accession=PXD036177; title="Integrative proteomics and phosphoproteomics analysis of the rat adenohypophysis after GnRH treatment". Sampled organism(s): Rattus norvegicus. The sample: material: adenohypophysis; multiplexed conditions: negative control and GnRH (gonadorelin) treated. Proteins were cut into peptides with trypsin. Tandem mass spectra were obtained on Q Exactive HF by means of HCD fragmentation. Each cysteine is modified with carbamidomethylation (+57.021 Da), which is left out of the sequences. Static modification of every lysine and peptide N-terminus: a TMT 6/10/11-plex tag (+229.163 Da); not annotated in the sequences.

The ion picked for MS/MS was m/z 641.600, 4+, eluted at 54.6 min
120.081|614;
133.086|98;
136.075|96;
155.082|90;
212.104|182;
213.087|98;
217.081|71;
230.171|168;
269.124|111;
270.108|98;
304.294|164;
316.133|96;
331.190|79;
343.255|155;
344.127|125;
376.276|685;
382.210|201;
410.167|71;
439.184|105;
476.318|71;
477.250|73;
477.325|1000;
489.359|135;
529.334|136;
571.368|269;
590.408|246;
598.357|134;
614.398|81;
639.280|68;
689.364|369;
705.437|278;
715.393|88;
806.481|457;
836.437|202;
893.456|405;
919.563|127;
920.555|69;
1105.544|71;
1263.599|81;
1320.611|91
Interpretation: IWCFGPDGTGPNILTDITK
Certainty: high
Could also be: none close
Molecular formula: C111[13C]8H185N25[15N]2O33S | Theoretical neutral mass: 2562.3558 Da | Intensity explained: 77% | Cleavages seen: 14 of 18 | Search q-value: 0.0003
Assigned peaks: 376.276 y1, 477.325 y2, 590.408 y3, 705.437 y4, 806.481 y5, 919.563 y6, 343.255 b1, 529.334 b2, 689.364 b3, 836.437 b4, 893.456 b5, 1105.544 b7, 1263.599 b9, 1320.611 b10, 155.082 int GP, 212.104 int PN, 213.087 int PD, 217.081 int TD, 269.124 int GPN, 270.108 int GPD, 382.210 int GPNI, 120.081 imm. F, 230.171 cleaved tag